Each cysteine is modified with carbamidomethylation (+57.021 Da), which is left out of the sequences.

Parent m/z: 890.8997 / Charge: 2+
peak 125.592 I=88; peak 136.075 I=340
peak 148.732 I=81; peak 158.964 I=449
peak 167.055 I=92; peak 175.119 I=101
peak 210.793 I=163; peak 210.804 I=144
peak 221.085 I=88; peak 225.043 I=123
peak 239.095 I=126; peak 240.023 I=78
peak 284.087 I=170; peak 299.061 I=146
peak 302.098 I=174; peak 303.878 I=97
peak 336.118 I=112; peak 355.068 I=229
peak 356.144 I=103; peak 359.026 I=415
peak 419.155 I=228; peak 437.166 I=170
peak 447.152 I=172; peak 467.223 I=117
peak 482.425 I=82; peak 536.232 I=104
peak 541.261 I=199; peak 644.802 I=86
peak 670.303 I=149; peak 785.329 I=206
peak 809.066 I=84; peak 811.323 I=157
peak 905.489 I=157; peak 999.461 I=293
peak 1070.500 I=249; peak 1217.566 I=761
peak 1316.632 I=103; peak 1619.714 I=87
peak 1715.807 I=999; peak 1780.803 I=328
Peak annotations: 136.075 = Y immonium | 284.087 = b(3)-H2O | 302.098 = b(3) | 336.118 = int. GDY | 437.166 = int. EGSY | 447.152 = b(4)-H2O | 541.261 = y(5) | 670.303 = y(6) | 785.329 = y(7) | 999.461 = y(9) | 1070.500 = y(10) | 1217.566 = y(11) | 1316.632 = y(12)
Putative peptide: EGDYVFATIDEGSYSK (confidence 99%)
Modified residues: none | Precursor error: +0.5 ppm | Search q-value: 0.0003 | From protein: Uncharacterized protein (NCAV_1538, A0A2K5AST3) | Residues: 11-26 | Taxon: Candidatus Nitrosocaldus | Observed mass: 1779.785 Da

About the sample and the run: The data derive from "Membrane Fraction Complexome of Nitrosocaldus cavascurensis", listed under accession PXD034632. Source species: Candidatus Nitrosocaldus cavascurensis. Proteolysis was carried out with trypsin. MS instrument: Q Exactive HF. Charge deconvolution was applied to those fragments whose charge was readable.